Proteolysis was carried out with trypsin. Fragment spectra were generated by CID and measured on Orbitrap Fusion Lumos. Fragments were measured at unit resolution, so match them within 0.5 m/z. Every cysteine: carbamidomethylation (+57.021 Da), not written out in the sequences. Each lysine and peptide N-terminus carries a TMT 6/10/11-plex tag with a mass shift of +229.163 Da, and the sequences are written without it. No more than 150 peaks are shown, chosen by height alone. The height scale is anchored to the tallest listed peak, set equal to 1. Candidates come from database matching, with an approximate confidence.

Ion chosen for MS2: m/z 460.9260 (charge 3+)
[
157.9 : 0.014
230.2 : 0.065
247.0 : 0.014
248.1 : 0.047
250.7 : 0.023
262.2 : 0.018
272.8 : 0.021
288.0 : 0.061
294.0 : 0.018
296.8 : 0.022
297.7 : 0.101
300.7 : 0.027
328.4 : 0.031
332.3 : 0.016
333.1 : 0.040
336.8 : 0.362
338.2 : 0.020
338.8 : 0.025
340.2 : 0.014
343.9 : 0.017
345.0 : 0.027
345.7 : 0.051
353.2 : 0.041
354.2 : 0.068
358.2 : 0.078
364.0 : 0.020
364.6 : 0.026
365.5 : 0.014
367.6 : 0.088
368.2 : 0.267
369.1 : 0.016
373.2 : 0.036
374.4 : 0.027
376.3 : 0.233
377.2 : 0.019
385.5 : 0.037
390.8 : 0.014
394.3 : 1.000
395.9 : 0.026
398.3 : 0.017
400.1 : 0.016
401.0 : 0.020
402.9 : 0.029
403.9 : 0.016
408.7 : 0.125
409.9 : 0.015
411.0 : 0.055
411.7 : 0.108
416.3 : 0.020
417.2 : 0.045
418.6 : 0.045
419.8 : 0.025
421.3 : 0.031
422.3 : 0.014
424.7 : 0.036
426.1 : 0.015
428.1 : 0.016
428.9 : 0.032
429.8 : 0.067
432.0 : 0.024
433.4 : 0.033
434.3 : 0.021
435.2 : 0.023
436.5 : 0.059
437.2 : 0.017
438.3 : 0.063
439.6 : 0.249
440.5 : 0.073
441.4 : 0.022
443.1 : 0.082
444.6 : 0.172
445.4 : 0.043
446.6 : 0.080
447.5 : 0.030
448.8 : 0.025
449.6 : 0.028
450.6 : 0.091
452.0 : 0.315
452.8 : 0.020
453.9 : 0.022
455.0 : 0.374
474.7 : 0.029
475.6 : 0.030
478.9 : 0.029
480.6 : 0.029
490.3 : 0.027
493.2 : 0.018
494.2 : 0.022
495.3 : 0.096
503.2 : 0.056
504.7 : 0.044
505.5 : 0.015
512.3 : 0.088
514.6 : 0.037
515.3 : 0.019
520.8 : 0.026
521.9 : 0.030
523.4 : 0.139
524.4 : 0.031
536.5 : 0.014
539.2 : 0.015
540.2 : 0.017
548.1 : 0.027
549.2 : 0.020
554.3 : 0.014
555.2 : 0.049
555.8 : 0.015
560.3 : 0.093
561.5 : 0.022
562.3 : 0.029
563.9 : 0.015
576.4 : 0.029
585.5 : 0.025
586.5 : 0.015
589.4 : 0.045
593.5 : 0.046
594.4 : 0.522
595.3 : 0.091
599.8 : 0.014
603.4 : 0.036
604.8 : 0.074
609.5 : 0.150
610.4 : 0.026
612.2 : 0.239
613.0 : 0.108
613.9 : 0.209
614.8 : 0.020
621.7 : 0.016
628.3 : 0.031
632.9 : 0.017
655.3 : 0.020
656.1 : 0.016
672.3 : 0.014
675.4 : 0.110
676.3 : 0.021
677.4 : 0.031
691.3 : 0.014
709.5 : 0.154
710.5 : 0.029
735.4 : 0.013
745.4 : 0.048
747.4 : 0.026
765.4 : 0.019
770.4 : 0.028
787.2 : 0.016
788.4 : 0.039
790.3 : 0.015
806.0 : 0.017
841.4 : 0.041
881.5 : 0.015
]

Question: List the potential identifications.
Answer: NRGDDAFK - 95%

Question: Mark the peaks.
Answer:
297.7: y3^2
336.8: b4^2
376.3: y1
377.2: y1 M+1
394.3: b5^2
455.0: precursor-18^3
523.4: y2
524.4: y2 M+1
594.4: y3
595.3: y3 M+1
709.5: y4
710.5: y4 M+1

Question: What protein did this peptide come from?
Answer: Structural maintenance of chromosomes protein 6 (SMC6, Q96SB8), residues 125 to 132.

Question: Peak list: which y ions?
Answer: y1, y2, y3 and y4.